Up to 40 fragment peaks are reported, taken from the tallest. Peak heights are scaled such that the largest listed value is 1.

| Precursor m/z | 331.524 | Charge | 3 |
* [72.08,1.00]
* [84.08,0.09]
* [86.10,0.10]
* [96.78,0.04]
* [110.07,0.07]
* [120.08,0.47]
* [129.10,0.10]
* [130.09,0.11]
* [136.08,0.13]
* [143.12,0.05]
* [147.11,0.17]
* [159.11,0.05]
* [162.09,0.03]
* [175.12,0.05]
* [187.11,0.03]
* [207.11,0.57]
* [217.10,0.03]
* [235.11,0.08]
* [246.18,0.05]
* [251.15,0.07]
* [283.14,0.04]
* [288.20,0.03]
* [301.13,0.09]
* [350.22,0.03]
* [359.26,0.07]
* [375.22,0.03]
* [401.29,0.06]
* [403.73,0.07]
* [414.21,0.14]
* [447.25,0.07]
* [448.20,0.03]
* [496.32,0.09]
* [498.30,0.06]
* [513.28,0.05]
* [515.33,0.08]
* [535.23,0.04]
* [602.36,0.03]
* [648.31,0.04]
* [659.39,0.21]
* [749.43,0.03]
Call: VSFYHLVK (confident, 99%)
Elemental formula: C49H73N11O11; Backbone bonds with an ion: 7 of 7; Precursor neutral mass: 991.550 Da; Termini: one end was not made by the enzyme
Ions assigned:
mz,ion
147.11,y1
246.18,y2
359.26,y3
496.32,y4
659.39,y5
403.73,y6^2
447.25,y7^2
187.11,b2
129.10,y1-H2O
130.09,y1-NH3
159.11,a2
207.11,internal SF-CO
217.10,internal SF-H2O
235.11,internal SF
251.15,internal HL
301.13,internal YH
350.22,internal HLV
414.21,internal YHL
448.20,internal FYH
513.28,internal YHLV
535.23,internal SFYH
72.08,imm. V
84.08,imm. K-NH3
86.10,imm. L/I
110.07,imm. H
120.08,imm. F
136.08,imm. Y

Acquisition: Protease for the digest: trypsin. Mass spectrometer: Q Exactive. Fragmentation method: HCD.